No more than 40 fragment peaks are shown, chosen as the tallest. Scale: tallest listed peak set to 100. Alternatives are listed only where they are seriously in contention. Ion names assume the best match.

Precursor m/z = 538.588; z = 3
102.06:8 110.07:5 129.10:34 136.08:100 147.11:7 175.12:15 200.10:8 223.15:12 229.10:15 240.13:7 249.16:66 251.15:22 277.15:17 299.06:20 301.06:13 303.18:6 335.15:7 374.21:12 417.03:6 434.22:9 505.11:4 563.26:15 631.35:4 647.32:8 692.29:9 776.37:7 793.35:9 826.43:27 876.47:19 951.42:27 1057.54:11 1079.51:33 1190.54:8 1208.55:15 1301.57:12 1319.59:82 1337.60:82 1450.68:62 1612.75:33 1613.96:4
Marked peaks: y1 175.12 | y2 335.15 | y3 434.22 | y4 563.26 | y6 793.35 | y8 951.42 | y9 1079.51 | y10 1208.55 | y11 1337.60 | y12 1450.68 | b2 277.15 | y10-18 1190.54 | y11-18 1319.59 | a2 249.16 | immonium E 102.06 | immonium Y 136.08
Leading candidate: YLEEKGTTEEVC[Carbamidomethyl]R
Certainty: 99%
Formula: C67H108N18O26S
Theoretical neutral mass: 1612.7403 Da
Explained intensity: 65%
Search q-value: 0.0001
Observed mass: 1612.742 Da
Order not shown by the fragments: G6-T7, T8-E9

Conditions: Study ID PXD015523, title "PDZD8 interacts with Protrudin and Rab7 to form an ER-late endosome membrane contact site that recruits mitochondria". Sample from Homo sapiens. Proteolysis: trypsin. MS/MS acquired on Q Exactive Plus. Peaks come from MaxQuant's processed lists, in which most multiply charged fragments are given as 1+.